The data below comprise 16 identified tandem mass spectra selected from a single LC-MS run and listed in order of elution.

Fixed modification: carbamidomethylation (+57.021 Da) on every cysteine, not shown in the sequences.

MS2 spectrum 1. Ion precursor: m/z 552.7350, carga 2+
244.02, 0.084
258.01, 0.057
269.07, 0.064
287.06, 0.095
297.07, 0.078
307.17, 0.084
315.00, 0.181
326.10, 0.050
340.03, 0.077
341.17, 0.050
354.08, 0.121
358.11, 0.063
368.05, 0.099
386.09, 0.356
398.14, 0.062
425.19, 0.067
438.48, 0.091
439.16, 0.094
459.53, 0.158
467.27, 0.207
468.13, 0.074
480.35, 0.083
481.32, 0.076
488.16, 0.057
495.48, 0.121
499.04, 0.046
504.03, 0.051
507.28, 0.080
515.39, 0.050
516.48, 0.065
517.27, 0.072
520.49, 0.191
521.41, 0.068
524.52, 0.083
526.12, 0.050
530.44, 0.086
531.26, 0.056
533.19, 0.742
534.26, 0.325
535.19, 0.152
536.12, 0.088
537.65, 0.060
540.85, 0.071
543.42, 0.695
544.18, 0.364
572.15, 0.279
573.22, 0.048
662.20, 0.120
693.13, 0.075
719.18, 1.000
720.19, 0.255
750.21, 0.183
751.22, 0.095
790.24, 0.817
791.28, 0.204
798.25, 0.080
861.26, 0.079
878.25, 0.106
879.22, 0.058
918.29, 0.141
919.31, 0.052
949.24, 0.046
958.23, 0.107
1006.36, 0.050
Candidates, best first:
#1 DAGAAGEPECK | 99%
Assigned peaks:
| m/z | ion |
|---|---|
| 719.18 | y6 |
| 790.24 | y7 |
| 533.19 | y4 |
| 543.42 | parent-18^2 |
| 386.09 | b5 |
| 534.26 | y4 iso1 |
| 572.15 | b7 |
| 720.19 | y6 iso1 |
| 791.28 | y7 iso1 |
| 315.00 | b4 |
| 459.53 | y9^2 |
| 918.29 | y9 |
| 662.20 | y5 |
| 958.23 | b10 |
| 368.05 | b5-18 |
| 287.06 | a4 |
| 307.17 | y2 |
| 244.02 | b3 |
| 798.25 | b9 |
| 861.26 | y8 |
| 297.07 | b4-18 |
| 425.19 | b6-18 |
| 358.11 | a5 |
| 919.31 | y9 iso1 |
| 573.22 | b7 iso1 |

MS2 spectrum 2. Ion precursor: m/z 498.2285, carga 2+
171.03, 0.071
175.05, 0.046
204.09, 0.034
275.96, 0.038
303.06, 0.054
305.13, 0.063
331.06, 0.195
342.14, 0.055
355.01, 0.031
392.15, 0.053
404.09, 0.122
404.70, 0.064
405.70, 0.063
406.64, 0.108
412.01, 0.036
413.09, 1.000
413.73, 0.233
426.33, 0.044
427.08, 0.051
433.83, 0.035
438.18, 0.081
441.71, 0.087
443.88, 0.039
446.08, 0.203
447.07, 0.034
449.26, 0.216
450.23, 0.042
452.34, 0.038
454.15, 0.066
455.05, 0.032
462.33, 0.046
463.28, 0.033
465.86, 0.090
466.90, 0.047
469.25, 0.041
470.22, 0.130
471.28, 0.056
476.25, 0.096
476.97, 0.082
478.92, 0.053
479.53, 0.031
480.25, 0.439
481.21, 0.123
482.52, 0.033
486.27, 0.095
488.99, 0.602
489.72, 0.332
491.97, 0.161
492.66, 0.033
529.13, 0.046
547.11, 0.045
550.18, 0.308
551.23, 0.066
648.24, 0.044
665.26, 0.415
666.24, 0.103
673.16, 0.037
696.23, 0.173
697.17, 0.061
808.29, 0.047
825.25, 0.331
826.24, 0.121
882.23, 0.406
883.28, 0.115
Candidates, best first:
#1 LGCDTGSTGK | 99%
Assigned peaks:
| m/z | ion |
|---|---|
| 413.09 | y8^2 |
| 488.99 | parent-18^2 |
| 665.26 | y7 |
| 882.23 | y9 |
| 825.25 | y8 |
| 550.18 | y6 |
| 449.26 | y5 |
| 446.08 | b4 |
| 331.06 | b3 |
| 404.09 | y8-18^2 |
| 826.24 | y8 iso1 |
| 883.28 | y9 iso1 |
| 666.24 | y7 iso1 |
| 441.71 | y9^2 |
| 171.03 | b2 |
| 551.23 | y6 iso1 |
| 305.13 | y3 |
| 303.06 | a3 |
| 392.15 | y4 |
| 808.29 | y8-17 |
| 529.13 | b5-18 |
| 547.11 | b5 |
| 648.24 | y7-17 |
| 450.23 | y5 iso1 |
| 673.16 | b7-18 |
| 447.07 | b4 iso1 |
| 204.09 | y2 |

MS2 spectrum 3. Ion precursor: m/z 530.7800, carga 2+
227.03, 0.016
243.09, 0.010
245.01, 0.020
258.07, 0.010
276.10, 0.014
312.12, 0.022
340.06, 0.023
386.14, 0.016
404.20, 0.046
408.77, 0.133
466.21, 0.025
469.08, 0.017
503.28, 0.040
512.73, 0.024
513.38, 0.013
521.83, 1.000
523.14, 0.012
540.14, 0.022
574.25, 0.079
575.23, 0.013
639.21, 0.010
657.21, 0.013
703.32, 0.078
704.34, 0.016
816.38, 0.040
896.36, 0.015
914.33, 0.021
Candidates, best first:
#1 EDIEAVKEK | 99%
Assigned peaks:
| m/z | ion |
|---|---|
| 521.83 | parent-18^2 |
| 408.77 | y7^2 |
| 574.25 | y5 |
| 703.32 | y6 |
| 404.20 | y3 |
| 816.38 | y7 |
| 503.28 | y4 |
| 466.21 | y8^2 |
| 340.06 | b3-18 |
| 540.14 | b5-18 |
| 245.01 | b2 |
| 469.08 | b4-18 |
| 704.34 | y6 iso1 |
| 227.03 | b2-18 |
| 896.36 | b8-18 |
| 276.10 | y2 |
| 575.23 | y5 iso1 |
| 657.21 | b6 |
| 639.21 | b6-18 |

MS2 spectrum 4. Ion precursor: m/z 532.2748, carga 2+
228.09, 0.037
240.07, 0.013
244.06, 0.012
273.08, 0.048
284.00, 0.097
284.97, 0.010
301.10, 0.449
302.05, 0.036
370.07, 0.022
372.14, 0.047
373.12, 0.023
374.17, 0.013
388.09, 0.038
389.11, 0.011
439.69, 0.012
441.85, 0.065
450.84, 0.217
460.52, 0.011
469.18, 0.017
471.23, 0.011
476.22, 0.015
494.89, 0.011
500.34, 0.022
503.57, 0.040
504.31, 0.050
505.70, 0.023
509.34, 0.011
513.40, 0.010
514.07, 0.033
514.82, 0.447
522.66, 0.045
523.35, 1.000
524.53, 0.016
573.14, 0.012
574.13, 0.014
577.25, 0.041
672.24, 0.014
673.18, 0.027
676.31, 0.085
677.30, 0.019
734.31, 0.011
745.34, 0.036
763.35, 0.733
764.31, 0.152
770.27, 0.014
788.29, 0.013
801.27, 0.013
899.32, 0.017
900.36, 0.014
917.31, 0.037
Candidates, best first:
#1 YHSVTSLEK | 99%
Assigned peaks:
| m/z | ion |
|---|---|
| 523.35 | parent-18^2 |
| 763.35 | y7 |
| 301.10 | b2 |
| 450.84 | y8^2 |
| 764.31 | y7 iso1 |
| 284.00 | b2-17 |
| 676.31 | y6 |
| 273.08 | a2 |
| 372.14 | y3-17 |
| 577.25 | y5 |
| 388.09 | b3 |
| 917.31 | b8 |
| 745.34 | y7-18 |
| 370.07 | b3-18 |
| 677.30 | y6 iso1 |

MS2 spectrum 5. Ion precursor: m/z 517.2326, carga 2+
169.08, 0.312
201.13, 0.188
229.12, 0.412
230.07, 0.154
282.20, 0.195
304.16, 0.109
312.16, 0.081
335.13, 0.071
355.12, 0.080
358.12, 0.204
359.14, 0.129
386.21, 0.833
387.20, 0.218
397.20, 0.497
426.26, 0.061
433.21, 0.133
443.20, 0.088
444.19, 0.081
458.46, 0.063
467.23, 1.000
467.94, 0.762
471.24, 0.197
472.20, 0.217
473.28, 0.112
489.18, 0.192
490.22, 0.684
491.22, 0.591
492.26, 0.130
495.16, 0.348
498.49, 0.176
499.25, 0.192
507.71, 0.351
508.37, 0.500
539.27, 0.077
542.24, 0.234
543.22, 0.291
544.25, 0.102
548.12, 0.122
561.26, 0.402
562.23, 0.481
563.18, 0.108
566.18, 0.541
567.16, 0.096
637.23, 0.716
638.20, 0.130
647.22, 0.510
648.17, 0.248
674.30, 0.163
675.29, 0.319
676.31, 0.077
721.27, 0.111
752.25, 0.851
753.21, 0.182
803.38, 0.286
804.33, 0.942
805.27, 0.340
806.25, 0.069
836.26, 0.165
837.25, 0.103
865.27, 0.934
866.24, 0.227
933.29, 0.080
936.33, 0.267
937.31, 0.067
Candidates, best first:
#1 PALDAACCR | 99%
Assigned peaks:
| m/z | ion |
|---|---|
| 865.27 | y7 |
| 752.25 | y6 |
| 637.23 | y5 |
| 566.18 | y4 |
| 508.37 | parent-18^2 |
| 397.20 | b4 |
| 495.16 | y3 |
| 169.08 | b2 |
| 936.33 | y8 |
| 866.24 | y7 iso1 |
| 282.20 | b3 |
| 753.21 | y6 iso1 |
| 433.21 | y7^2 |
| 638.20 | y5 iso1 |
| 567.16 | y4 iso1 |
| 539.27 | b6 |
| 335.13 | y2 |
| 937.31 | y8 iso1 |

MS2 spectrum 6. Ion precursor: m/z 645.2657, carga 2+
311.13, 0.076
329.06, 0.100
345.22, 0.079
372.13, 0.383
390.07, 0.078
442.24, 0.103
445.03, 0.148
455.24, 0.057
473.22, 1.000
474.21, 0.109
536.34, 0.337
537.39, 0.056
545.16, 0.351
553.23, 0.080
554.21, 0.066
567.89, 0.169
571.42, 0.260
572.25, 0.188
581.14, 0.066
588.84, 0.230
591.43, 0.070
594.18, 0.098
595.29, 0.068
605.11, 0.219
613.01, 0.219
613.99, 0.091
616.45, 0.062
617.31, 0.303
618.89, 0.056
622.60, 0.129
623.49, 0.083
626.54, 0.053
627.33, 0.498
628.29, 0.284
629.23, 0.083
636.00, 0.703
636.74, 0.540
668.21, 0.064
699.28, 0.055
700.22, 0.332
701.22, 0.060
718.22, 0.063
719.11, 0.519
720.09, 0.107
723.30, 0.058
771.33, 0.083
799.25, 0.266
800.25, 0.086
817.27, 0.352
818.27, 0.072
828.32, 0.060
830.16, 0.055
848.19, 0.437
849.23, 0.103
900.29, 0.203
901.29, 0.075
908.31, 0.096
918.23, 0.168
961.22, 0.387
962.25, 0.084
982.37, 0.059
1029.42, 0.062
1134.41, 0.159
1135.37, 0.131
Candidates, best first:
#1 LSQLENCHCE | 99%
Assigned peaks:
| m/z | ion |
|---|---|
| 636.00 | parent-18^2 |
| 719.11 | y5 |
| 848.19 | y6 |
| 961.22 | y7 |
| 545.16 | y8^2 |
| 588.84 | y9^2 |
| 605.11 | y4 |
| 445.03 | y3 |
| 720.09 | y5 iso1 |
| 849.23 | y6 iso1 |
| 442.24 | b4 |
| 329.06 | b3 |
| 962.25 | y7 iso1 |
| 553.23 | b5-18 |
| 311.13 | b3-18 |
| 668.21 | b6-17 |
| 828.32 | b7-17 |
| 982.37 | b8 |
| 830.16 | y6-18 |

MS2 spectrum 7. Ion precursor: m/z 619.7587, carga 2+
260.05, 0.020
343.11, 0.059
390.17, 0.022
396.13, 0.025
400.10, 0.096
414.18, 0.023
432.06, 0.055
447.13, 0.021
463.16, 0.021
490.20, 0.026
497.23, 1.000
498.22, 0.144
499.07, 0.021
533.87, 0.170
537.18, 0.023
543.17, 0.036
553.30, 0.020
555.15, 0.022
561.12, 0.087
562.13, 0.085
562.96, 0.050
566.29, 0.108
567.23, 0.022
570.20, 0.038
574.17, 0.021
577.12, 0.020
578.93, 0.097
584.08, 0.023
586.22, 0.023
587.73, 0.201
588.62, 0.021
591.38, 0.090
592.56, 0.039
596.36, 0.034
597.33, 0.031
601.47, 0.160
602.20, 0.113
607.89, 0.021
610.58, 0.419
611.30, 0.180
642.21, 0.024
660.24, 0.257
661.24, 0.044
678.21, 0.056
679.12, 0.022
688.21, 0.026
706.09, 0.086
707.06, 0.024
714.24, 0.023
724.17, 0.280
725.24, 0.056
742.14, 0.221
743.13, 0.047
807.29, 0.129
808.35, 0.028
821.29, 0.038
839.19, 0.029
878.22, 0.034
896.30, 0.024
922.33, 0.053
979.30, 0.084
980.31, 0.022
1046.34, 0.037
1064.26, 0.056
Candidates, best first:
#1 N[+0.9840]GSGDM[+15.9949]YPGPAR | 98%
Assigned peaks:
| m/z | ion |
|---|---|
| 497.23 | y5 |
| 610.58 | parent-18^2 |
| 724.17 | b7-18 |
| 660.24 | y6 |
| 742.14 | b7 |
| 533.87 | y10^2 |
| 498.22 | y5 iso1 |
| 807.29 | y7 |
| 578.93 | b6 |
| 400.10 | y4 |
| 561.12 | b6-18 |
| 979.30 | y9 |
| 343.11 | y3 |
| 1064.26 | b11 |
| 432.06 | b5 |
| 922.33 | y8 |
| 743.13 | b7 iso1 |
| 661.24 | y6 iso1 |
| 1046.34 | b11-18 |
| 878.22 | b9-18 |
| 839.19 | b8 |
| 808.35 | y7 iso1 |
| 490.20 | y9^2 |
| 642.21 | y6-18 |
| 896.30 | b9 |
| 414.18 | b5-18 |
| 980.31 | y9 iso1 |
| 260.05 | b3 |

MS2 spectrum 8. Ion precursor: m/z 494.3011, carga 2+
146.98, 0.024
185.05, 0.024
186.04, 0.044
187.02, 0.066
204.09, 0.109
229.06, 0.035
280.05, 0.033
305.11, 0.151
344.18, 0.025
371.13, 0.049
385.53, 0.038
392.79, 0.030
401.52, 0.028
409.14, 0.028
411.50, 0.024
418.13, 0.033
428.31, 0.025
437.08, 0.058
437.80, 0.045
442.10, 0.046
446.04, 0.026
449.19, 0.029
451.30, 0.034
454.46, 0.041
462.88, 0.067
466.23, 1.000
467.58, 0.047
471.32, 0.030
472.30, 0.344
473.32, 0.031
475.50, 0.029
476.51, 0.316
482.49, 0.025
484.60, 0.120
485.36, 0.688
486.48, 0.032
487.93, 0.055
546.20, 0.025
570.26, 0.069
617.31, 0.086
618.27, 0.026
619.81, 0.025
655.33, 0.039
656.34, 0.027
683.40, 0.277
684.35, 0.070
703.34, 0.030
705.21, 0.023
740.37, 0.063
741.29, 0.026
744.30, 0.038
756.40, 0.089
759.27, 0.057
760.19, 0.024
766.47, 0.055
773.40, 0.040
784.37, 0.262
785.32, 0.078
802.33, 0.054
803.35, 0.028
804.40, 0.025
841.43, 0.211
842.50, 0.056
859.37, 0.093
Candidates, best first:
#1 TIRAGALTGK | 99%
Assigned peaks:
| m/z | ion |
|---|---|
| 485.36 | parent-18^2 |
| 683.40 | b7 |
| 784.37 | b8 |
| 841.43 | b9 |
| 305.11 | y3 |
| 204.09 | y2 |
| 756.40 | y8-17 or a8 |
| 617.31 | y7 |
| 785.32 | b8 iso1 |
| 684.35 | b7 iso1 |
| 570.26 | b6 |
| 842.50 | b9 iso1 |
| 766.47 | b8-18 |
| 371.13 | b3 |
| 186.04 | y2-18 |
| 773.40 | y8 |
| 655.33 | a7 |
| 418.13 | y4 |
| 618.27 | y7 iso1 |
| 546.20 | y6 |
| 146.98 | y1 |

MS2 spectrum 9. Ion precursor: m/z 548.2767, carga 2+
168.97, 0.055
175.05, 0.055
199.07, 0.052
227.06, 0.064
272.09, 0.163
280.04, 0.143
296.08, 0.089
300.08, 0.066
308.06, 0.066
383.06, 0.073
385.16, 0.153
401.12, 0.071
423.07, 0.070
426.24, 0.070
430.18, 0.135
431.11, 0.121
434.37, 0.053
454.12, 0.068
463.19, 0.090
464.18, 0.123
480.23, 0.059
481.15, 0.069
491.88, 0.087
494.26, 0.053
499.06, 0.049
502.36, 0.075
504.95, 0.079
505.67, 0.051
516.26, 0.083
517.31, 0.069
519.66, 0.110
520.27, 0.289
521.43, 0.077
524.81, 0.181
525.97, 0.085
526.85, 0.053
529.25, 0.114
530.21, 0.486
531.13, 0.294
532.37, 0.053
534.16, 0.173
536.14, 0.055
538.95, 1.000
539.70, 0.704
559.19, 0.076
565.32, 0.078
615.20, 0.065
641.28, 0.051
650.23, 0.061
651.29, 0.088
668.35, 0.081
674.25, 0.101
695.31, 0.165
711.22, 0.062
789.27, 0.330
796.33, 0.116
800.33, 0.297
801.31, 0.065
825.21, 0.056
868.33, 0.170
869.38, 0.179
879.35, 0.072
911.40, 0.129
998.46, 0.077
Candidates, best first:
#1 PSDTFYPIR | 99%
Assigned peaks:
| m/z | ion |
|---|---|
| 538.95 | parent-18^2 |
| 530.21 | b5-18 |
| 695.31 | y5 |
| 272.09 | a3 |
| 385.16 | y3 |
| 911.40 | y7 |
| 796.33 | y6 |
| 998.46 | y8 |
| 383.06 | b4-18 |
| 401.12 | b4 |
| 300.08 | b3 |
| 711.22 | b6 |
| 175.05 | y1 |

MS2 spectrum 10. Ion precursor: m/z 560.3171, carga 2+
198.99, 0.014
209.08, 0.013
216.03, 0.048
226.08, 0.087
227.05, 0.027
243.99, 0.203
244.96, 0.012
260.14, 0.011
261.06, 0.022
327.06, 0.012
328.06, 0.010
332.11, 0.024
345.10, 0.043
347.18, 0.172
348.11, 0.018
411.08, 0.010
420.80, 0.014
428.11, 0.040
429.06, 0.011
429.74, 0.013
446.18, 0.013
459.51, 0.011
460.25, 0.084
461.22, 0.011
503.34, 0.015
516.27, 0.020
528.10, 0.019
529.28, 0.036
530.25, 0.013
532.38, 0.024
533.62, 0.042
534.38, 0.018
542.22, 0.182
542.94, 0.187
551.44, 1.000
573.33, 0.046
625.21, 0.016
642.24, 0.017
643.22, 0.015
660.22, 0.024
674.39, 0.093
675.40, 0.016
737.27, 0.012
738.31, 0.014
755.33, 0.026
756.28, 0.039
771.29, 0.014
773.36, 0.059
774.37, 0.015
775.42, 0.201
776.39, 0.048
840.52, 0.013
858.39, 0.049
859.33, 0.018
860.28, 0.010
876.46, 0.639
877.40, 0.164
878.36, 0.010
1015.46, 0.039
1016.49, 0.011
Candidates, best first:
#1 NETTTLISLK | 99%
Assigned peaks:
| m/z | ion |
|---|---|
| 551.44 | parent-18^2 |
| 876.46 | y8 |
| 243.99 | b2 |
| 775.42 | y7 |
| 347.18 | y3 |
| 877.40 | y8 iso1 |
| 674.39 | y6 |
| 226.08 | b2-18 |
| 460.25 | y4 |
| 773.36 | b7 |
| 858.39 | y8-18 |
| 776.39 | y7 iso1 |
| 216.03 | a2 |
| 573.33 | y5 |
| 345.10 | b3 |
| 428.11 | b4-18 |
| 756.28 | b7-17 |
| 529.28 | b5-18 |
| 755.33 | b7-18 |
| 660.22 | b6 |
| 859.33 | y8-18 iso1 |
| 675.40 | y6 iso1 |
| 774.37 | b7 iso1 |
| 461.22 | y4 iso1 |

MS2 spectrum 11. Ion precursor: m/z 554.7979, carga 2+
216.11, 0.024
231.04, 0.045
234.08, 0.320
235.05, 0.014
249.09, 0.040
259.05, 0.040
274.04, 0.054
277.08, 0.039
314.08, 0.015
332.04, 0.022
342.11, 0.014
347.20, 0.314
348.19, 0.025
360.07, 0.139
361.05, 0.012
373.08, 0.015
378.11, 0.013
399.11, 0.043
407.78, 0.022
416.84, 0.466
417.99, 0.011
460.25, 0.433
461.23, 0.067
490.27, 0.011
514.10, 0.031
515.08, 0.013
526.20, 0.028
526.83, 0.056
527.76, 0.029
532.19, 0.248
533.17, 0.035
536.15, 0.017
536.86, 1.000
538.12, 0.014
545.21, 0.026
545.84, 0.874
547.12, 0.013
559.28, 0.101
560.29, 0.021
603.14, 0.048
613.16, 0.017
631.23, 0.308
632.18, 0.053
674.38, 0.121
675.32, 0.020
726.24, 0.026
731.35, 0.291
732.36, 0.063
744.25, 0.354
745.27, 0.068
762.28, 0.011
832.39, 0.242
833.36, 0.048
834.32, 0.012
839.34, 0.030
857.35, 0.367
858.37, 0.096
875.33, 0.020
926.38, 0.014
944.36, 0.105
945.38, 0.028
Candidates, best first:
#1 EFTGDVLLSK | 99%
Assigned peaks:
| m/z | ion |
|---|---|
| 545.84 | parent-18^2 |
| 416.84 | y8^2 |
| 460.25 | y4 |
| 857.35 | b8-18 |
| 744.25 | b7-18 |
| 234.08 | y2 |
| 347.20 | y3 |
| 631.23 | b6-18 |
| 731.35 | y7 |
| 532.19 | b5-18 |
| 832.39 | y8 |
| 360.07 | b3-18 |
| 674.38 | y6 |
| 944.36 | b9-18 |
| 559.28 | y5 |
| 858.37 | b8-18 iso1 |
| 745.27 | b7-18 iso1 |
| 461.23 | y4 iso1 |
| 732.36 | y7 iso1 |
| 632.18 | b6-18 iso1 |
| 833.36 | y8 iso1 |
| 249.09 | a2 |
| 259.05 | b2-18 |
| 277.08 | b2 |
| 533.17 | b5-18 iso1 |
| 945.38 | b9-18 iso1 |
| 216.11 | y2-18 |
| 560.29 | y5 iso1 |
| 675.32 | y6 iso1 |
| 875.33 | b8 |
| 378.11 | b3 |
| 361.05 | b3-18 iso1 |
| 762.28 | b7 |

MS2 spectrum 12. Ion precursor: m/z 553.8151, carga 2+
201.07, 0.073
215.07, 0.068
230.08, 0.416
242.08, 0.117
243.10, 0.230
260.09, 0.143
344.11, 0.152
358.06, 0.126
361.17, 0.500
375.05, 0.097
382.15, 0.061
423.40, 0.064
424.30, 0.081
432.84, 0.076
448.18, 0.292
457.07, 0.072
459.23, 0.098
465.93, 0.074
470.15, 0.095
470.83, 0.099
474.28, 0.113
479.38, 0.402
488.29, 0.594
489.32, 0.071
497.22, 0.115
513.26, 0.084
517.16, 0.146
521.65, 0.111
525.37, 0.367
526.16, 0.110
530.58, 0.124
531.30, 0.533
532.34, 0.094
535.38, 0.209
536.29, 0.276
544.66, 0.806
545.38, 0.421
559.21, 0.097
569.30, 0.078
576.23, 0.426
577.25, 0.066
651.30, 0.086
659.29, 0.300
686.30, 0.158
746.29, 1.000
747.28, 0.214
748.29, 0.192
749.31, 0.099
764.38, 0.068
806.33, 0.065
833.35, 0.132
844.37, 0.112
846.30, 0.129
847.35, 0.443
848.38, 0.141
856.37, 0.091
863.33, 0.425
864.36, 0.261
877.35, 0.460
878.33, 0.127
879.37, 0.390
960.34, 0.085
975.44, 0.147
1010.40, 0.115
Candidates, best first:
#1 TKAFQGLTQL | 99%
Assigned peaks:
| m/z | ion |
|---|---|
| 746.29 | b7 |
| 544.66 | parent-18^2 |
| 488.29 | b9^2 |
| 531.30 | y5 |
| 361.17 | y3 |
| 877.35 | y8 |
| 847.35 | b8 |
| 576.23 | b5 |
| 230.08 | b2 |
| 659.29 | y6 |
| 448.18 | b4 |
| 243.10 | y2-17 |
| 747.28 | b7 iso1 |
| 344.11 | y3-17 |
| 975.44 | b9 |
| 260.09 | y2 |
| 848.38 | b8 iso1 |
| 878.33 | y8 iso1 |
| 242.08 | y2-18 |
| 474.28 | y4 |
| 559.21 | b5-17 |
| 532.34 | y5 iso1 |
| 513.26 | y5-18 |
| 424.30 | b8^2 |
| 457.07 | y4-17 |
| 577.25 | b5 iso1 |
| 806.33 | y7 |

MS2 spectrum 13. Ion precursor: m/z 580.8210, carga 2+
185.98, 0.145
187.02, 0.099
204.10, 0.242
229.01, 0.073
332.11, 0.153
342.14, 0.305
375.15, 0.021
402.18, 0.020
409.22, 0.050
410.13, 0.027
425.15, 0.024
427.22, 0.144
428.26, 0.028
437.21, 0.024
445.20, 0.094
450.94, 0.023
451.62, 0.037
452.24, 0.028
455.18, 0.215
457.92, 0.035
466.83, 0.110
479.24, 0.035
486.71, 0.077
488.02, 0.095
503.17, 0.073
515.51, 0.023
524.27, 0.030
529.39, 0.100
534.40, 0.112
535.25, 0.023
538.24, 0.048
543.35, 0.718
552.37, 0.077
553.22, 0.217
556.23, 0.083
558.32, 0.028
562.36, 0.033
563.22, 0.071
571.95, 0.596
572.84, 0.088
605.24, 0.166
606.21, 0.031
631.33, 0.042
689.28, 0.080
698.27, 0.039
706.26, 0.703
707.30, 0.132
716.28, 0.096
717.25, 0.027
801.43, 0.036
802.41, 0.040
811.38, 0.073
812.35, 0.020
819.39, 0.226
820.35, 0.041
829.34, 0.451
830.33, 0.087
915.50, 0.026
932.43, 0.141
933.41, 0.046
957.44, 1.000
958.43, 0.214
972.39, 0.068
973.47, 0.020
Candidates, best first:
#1 LDLITCLKQG | 99%
Assigned peaks:
| m/z | ion |
|---|---|
| 957.44 | b8 |
| 543.35 | b9^2 |
| 706.26 | y6 |
| 571.95 | parent-18^2 |
| 829.34 | b7 |
| 342.14 | b3 |
| 204.10 | y2 |
| 819.39 | y7 |
| 455.18 | b4 |
| 958.43 | b8 iso1 |
| 605.24 | y5 |
| 332.11 | y3 |
| 185.98 | y2-18 |
| 427.22 | a4 or y4-18 |
| 932.43 | y8 |
| 707.30 | y6 iso1 |
| 466.83 | y8^2 |
| 716.28 | b6 |
| 445.20 | y4 |
| 830.33 | b7 iso1 |
| 556.23 | b5 |
| 689.28 | y6-17 |
| 229.01 | b2 |
| 811.38 | b7-18 |
| 538.24 | b5-18 |
| 933.41 | y8 iso1 |
| 820.35 | y7 iso1 |
| 802.41 | y7-17 |
| 698.27 | b6-18 |
| 606.21 | y5 iso1 |
| 524.27 | y9^2 |
| 717.25 | b6 iso1 |
| 915.50 | y8-17 |
| 437.21 | b4-18 |
| 812.35 | b7-18 iso1 |

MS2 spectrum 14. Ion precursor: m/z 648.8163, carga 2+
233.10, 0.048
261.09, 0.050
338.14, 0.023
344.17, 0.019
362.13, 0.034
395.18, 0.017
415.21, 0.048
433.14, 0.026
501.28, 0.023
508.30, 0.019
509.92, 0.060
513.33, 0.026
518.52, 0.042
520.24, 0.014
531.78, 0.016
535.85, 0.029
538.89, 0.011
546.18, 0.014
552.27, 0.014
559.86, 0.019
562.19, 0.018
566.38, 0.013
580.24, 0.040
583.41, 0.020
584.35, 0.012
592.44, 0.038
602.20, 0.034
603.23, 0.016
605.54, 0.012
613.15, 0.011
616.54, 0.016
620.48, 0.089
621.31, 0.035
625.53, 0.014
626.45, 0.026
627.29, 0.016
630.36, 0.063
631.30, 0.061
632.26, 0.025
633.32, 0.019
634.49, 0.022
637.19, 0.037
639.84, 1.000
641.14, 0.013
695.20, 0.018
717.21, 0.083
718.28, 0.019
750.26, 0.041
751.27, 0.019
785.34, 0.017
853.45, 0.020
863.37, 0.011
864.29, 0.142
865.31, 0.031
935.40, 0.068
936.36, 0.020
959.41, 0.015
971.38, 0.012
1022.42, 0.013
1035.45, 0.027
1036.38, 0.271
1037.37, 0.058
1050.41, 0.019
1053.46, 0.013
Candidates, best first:
#1 IFTAFDTYYR | 99%
Assigned peaks:
| m/z | ion |
|---|---|
| 639.84 | parent-18^2 |
| 1036.38 | y8 |
| 864.29 | y6 |
| 717.21 | y5 |
| 935.40 | y7 |
| 1037.37 | y8 iso1 |
| 261.09 | b2 |
| 415.21 | b4-18 |
| 233.10 | a2 |
| 580.24 | b5 |
| 592.44 | y9^2 |
| 362.13 | b3 |
| 602.20 | y4 |
| 865.31 | y6 iso1 |
| 433.14 | b4 |
| 501.28 | y3 |
| 338.14 | y2 |
| 936.36 | y7 iso1 |
| 718.28 | y5 iso1 |
| 603.23 | y4 iso1 |

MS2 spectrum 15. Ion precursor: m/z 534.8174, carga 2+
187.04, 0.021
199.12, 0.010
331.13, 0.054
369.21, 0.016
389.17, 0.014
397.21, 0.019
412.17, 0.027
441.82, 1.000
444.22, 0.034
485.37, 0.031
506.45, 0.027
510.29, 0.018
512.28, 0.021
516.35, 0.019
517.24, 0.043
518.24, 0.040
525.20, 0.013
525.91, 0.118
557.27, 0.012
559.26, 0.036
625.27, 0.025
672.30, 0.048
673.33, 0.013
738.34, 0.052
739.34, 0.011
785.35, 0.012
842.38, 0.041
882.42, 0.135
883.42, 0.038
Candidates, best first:
#1 VSPLDLLPSK | 99%
Assigned peaks:
| m/z | ion |
|---|---|
| 441.82 | y8^2 |
| 882.42 | y8 |
| 525.91 | parent-18^2 |
| 331.13 | y3 |
| 738.34 | b7 |
| 672.30 | y6 |
| 883.42 | y8 iso1 |
| 444.22 | y4 |
| 485.37 | y9^2 |
| 625.27 | b6 |
| 187.04 | b2 |
| 512.28 | b5 |
| 397.21 | b4 |
| 673.33 | y6 iso1 |
| 739.34 | b7 iso1 |

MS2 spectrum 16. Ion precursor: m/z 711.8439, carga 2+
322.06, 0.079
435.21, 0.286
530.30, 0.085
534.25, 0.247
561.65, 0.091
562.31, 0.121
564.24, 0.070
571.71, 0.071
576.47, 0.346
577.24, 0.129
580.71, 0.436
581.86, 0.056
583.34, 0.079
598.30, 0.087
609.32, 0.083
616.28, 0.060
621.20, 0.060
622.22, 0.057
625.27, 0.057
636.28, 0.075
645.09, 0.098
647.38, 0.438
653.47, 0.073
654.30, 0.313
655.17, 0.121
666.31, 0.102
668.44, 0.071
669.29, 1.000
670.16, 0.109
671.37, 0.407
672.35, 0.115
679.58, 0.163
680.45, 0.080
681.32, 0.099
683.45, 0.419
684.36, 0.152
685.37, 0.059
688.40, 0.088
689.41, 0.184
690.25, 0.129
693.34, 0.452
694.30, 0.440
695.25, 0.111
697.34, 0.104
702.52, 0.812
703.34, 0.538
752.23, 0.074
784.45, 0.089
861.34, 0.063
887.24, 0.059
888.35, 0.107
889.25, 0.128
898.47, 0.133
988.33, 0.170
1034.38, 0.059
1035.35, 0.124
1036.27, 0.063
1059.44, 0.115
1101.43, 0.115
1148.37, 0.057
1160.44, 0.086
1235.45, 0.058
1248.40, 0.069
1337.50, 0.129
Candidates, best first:
#1 DFTCN[+0.9840]LHVLFR | 95%
Assigned peaks:
| m/z | ion |
|---|---|
| 702.52 | parent-18^2 |
| 580.71 | y9^2 |
| 671.37 | y5 |
| 654.30 | y10^2 |
| 435.21 | y3 |
| 534.25 | y4 |
| 988.33 | b8 |
| 889.25 | b7 |
| 1101.43 | b9 |
| 672.35 | y5 iso1 |
| 1059.44 | y8 |
| 784.45 | y6 |
| 1160.44 | y9 |
| 530.30 | y8^2 |
| 322.06 | y2 |
| 752.23 | b6 |
| 571.71 | y9-18^2 |
| 1248.40 | b10 |
| 861.34 | a7 |
| 621.20 | b5-18 |

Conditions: Conditions of this sample: run type: standard; material: synthetic tryptic peptide pool. Spectra were acquired by CID fragmentation; the instrument was Orbitrap Fusion ETD. Expect fragment mass errors of up to 0.5 m/z. Origin: chemical peptide synthesis.